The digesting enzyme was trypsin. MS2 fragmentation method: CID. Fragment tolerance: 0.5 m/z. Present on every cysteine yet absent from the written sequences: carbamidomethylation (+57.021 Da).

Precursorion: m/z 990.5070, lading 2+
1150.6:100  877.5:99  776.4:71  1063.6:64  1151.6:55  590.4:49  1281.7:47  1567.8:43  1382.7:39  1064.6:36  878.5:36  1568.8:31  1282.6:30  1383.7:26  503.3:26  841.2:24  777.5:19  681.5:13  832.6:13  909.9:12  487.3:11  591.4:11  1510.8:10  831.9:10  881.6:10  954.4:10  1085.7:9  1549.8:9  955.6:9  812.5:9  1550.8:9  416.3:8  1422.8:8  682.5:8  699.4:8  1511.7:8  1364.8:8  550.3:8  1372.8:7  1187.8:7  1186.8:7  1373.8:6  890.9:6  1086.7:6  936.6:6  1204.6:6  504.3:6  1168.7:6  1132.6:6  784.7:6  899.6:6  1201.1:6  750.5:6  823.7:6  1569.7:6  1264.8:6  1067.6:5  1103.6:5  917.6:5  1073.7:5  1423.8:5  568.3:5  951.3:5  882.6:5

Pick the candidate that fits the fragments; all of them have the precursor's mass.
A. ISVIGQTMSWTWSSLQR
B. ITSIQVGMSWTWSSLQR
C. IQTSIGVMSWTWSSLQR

A fits best. A count of matched b and y ions gives 18 for A, 12 for B and 13 for C.

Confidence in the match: 99%
Annotation: y3+ = 416.3 | y4+ = 503.3 | y4+ 13C = 504.3 | y5+ = 590.4 | y5+ 13C = 591.4 | b7-H2O+ = 681.5 | b7+ = 699.4 | y6+ = 776.4 | y6+ 13C = 777.5 | y13++ = 784.7 | b8-H2O+ = 812.5 | y14++ = 841.2 | y7+ = 877.5 | y7+ 13C = 878.5 | y15-H2O++ = 881.6 | b9-H2O+ = 899.6 | b9+ = 917.6 | y8+ = 1063.6 | y8+ 13C = 1064.6 | b10-H2O+ = 1085.7 | b10+ = 1103.6 | y9-H2O+ = 1132.6 | y9+ = 1150.6 | y9+ 13C = 1151.6 | b11-NH3+ = 1187.8 | b11+ = 1204.6 | y10+ = 1281.7 | y10+ 13C = 1282.6 | y11-H2O+ = 1364.8 | b12-H2O+ = 1372.8 | y11+ = 1382.7 | y11+ 13C = 1383.7 | y12+ = 1510.8 | y12+ 13C = 1511.7 | y13-H2O+ = 1549.8 | y13+ = 1567.8 | y13+ 13C = 1568.8